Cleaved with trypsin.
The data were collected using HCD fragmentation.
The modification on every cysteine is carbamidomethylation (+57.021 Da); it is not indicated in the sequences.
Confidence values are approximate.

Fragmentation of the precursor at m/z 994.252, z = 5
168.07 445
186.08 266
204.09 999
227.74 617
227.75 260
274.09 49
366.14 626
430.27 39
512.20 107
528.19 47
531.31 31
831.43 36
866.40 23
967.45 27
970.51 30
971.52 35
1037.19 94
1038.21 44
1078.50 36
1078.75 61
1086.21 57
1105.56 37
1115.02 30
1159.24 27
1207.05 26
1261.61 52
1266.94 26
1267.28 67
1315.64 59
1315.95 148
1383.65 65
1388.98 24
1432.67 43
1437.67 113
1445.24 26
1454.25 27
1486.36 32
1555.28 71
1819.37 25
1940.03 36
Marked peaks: none
Top candidate: not identified